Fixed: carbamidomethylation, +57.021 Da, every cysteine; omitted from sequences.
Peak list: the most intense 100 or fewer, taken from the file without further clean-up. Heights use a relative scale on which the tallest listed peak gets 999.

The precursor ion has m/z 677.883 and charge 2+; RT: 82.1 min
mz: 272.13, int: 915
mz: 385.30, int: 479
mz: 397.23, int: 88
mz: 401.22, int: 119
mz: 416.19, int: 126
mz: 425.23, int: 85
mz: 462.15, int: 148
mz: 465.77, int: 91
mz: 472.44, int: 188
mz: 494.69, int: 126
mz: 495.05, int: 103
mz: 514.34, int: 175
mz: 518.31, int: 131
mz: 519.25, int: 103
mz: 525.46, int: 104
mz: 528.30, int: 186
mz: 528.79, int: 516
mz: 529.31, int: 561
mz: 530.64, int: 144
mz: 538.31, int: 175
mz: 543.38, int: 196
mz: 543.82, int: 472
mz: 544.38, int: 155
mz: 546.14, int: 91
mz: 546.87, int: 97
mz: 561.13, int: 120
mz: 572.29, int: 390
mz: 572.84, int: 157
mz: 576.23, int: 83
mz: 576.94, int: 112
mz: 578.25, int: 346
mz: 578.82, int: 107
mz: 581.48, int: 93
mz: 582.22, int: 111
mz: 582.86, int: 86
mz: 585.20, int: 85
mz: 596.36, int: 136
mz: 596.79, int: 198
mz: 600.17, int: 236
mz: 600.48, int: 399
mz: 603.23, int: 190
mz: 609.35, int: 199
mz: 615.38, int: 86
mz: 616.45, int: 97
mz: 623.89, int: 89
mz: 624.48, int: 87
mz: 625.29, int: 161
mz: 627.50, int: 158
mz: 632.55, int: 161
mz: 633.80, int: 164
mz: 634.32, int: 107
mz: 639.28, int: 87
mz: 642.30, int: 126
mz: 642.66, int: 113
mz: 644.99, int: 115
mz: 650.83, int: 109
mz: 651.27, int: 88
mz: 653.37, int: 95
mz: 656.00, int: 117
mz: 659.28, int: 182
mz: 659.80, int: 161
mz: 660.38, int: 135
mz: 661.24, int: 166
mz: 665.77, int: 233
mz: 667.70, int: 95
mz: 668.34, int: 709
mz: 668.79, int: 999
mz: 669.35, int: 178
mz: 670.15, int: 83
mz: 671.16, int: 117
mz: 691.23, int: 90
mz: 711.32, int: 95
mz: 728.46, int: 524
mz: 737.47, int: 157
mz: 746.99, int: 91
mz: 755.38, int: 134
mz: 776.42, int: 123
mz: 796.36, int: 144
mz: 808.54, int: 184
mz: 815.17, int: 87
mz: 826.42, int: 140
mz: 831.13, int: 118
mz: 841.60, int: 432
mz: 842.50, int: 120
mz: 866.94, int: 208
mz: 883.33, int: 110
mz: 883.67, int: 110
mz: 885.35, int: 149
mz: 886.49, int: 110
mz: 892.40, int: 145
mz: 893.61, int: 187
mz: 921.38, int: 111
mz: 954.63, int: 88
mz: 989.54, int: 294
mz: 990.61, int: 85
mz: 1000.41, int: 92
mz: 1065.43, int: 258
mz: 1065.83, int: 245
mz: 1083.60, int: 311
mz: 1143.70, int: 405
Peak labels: {"385.30": "y3", "472.44": "y4", "529.31": "y5", "600.48": "y6", "728.46": "y7", "841.60": "y8", "954.63": "y9", "1083.60": "y10", "401.22": "b4", "514.34": "b5", "755.38": "b7", "826.42": "b8", "609.35": "b6-H2O", "737.47": "b7-H2O", "272.13": "y2 or b3", "668.79": "precursor-H2O++", "842.50": "y8 isotope"}
Possible identities:
* LASELLQAGSLPR | near certain
Modifications: none; Calculated monoisotopic mass: 1353.7616 Da; Intensity explained: 31%; Backbone bonds with an ion: 8 of 12; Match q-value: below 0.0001; From protein: EF-hand domain-containing protein (AB1Y20_014231, A0AB34IDQ1); Location: 607-619

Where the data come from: Species of origin: Prymnesium parvum. Sample details: strain: 12B1; material: lyophilized cell pellet; extract: tryptic peptides (urea/SDS lysate). Enzyme used for proteolysis: trypsin. Fragmentation by CID; spectra measured on Orbitrap Fusion. Fragment m/z values are accurate only to about 0.5.